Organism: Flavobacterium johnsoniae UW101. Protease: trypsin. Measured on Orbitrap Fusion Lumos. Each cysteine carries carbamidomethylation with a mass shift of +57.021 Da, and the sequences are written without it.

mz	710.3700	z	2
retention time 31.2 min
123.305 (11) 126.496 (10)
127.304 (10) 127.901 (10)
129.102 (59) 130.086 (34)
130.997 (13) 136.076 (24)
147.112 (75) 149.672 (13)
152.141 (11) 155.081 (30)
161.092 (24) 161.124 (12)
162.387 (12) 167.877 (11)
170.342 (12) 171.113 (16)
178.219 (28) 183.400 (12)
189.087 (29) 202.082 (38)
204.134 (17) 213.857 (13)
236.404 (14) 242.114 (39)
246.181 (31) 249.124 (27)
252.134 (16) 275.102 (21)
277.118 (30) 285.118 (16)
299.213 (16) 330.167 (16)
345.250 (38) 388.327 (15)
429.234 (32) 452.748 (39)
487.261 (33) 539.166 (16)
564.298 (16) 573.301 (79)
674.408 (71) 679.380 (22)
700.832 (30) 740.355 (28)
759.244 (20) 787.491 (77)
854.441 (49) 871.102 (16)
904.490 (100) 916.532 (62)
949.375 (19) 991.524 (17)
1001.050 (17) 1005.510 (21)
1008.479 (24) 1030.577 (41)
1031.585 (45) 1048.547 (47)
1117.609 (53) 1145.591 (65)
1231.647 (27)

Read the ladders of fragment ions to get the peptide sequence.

The precursor has m/z 710.3700 and charge 2+, which gives a neutral mass of 1418.725 Da.

y series, C-terminal end first, starting from the mass of water plus a proton (19.018):
y1 147.112: +128.094 = K
y2 246.181: +99.069 = V
y3 345.250: +99.069 = V
y ion 674.408: +329.158 = a gap that this step does not resolve
y ion 787.491: +113.083 = L/I
y ion 916.532: +129.041 = E
y ion 1030.577: +114.045 = N
y ion 1117.609: +87.032 = S
y ion 1231.647: +114.038 = N
Beyond the last y ion, up to the whole peptide (MH+): 188.09 = a gap consistent with S + T

What the steps support is (188.09 Da)NSNEL(329.158 Da)VVK; they leave the rest open. I and L are not distinguished.

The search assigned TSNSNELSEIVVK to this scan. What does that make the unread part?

TS accounts for the 188.09 gap (calc. 188.080).
SEI accounts for the 329.158 gap (calc. 329.159).
The whole peptide comes to 1418.725 Da, against 1418.725 measured.

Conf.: high, 99%
Assignments: 147.112 [y1], 246.181 [y2], 345.250 [y3], 674.408 [y6], 787.491 [y7], 916.532 [y8], 1030.577 [y9], 1117.609 [y10], 1231.647 [y11], 189.087 [b2], 129.102 [y1-H2O], 130.086 [y1-NH3], 285.118 [b3-H2O], 161.092 [a2], 330.167 [ELS internal], 429.234 [SEIV internal], 1031.585 [y9 M+1]